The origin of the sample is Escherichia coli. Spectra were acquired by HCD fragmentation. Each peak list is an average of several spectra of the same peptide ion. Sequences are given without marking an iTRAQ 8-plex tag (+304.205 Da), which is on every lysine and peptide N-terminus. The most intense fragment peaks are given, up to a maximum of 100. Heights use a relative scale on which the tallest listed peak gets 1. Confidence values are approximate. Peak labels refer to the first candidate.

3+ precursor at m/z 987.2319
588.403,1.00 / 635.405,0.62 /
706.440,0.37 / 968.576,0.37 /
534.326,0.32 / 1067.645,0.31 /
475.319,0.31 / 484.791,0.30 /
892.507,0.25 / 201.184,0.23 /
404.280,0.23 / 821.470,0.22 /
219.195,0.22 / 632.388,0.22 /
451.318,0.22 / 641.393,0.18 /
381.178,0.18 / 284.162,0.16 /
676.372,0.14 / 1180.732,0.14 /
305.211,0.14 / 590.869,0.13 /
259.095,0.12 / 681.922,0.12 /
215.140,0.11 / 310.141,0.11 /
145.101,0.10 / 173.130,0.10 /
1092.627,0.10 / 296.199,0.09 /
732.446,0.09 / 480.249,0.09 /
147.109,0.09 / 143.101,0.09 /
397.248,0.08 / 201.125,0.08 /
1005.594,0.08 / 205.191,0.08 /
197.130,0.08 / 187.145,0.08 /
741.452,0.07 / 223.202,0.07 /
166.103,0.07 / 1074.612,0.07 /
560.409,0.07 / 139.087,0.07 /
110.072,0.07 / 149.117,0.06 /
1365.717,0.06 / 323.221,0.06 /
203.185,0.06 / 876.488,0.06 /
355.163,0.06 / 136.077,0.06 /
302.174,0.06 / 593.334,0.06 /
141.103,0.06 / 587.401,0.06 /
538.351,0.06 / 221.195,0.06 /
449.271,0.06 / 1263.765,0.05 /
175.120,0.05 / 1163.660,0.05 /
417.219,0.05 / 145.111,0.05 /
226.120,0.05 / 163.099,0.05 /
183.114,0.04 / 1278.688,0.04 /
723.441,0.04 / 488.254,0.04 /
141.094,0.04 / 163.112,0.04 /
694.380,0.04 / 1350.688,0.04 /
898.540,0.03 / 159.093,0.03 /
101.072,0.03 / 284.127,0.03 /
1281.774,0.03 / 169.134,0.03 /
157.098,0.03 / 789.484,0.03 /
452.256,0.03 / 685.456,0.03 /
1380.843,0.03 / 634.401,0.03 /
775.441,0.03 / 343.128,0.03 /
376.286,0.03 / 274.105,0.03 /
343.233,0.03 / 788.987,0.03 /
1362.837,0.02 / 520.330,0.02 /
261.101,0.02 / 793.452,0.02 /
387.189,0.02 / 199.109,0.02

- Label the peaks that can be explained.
  451.318 → y1
538.351 → y2
635.405 → y3
706.440 → y4
821.470 → y5
892.507 → y6
1005.594 → y7
1092.627 → y8
1163.660 → y9
1278.688 → y10
1365.717 → y11
404.280 → b1
475.319 → b2
588.403 → b3
685.456 → b4
968.576 → b7
1067.645 → b8
1180.732 → b9
1281.774 → b10
1380.843 → b11
1074.612 → y8-H2O
1263.765 → b10-H2O
1362.837 → b11-H2O
376.286 → a1
560.409 → a3
173.130 → int TV-CO
183.114 → int TV-H2O
187.145 → int LT-CO
197.130 → int LT-H2O
201.125 → int TV
215.140 → int LT
274.105 → int SDA
284.127 → int PDA
284.162 → int TVT-H2O
302.174 → int TVT
310.141 → int PPD
355.163 → int ADAP
381.178 → int PPDA
387.189 → int LSDA
480.249 → int PPDAV
593.334 → int PPDAVL
305.211 → whole tag

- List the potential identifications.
  VALPPDAVLTVTLSDASLADAPSK
Confidence: confident, 99%
Alternatives: -

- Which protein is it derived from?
  Uncharacterized lipoprotein YbaY (ybaY, P77717), residues 60 to 83.